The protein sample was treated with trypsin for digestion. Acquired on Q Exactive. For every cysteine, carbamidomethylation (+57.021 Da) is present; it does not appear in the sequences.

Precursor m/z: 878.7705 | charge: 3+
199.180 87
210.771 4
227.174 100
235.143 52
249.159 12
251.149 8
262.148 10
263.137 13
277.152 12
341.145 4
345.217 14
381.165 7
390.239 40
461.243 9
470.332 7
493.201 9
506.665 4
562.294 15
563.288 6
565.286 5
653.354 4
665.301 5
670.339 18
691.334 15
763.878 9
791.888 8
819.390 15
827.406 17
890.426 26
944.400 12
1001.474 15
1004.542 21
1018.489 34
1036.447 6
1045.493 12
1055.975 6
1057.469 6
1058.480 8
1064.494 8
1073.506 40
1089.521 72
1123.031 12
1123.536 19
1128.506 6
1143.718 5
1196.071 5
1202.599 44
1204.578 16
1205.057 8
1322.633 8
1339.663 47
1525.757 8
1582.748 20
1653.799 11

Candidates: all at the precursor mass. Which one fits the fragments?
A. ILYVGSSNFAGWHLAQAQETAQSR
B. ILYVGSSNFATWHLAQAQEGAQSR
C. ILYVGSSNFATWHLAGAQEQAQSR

A; ILYVGSSNFAGWHLAQAQETAQSR. Ion matches (b and y): 22 for A, 14 for B and 14 for C.

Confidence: 99%
Peak assignments: y2+ 262.148, y4+ 461.243, y5+ 562.294, y6+ 691.334, y7+ 819.390, y8+ 890.426, y9+ 1018.489, y10+ 1089.521, y11+ 1202.599, y12+ 1339.663, y12++ 670.339, y13+ 1525.757, y14+ 1582.748, y14++ 791.888, y15+ 1653.799, y15++ 827.406, y18++ 1001.474, y20++ 1073.506, y21++ 1123.031, y22++ 1204.578, b2+ 227.174, b3+ 390.239, y12-NH3+ 1322.633, y20-H2O++ 1064.494, y22-NH3++ 1196.071, a2+ 199.180, internal-YV-CO 235.143, internal-LY-CO 249.159, internal-HL 251.149, internal-YV 263.137, internal-LY 277.152, internal-GWH 381.165, y21++ iso1 1123.536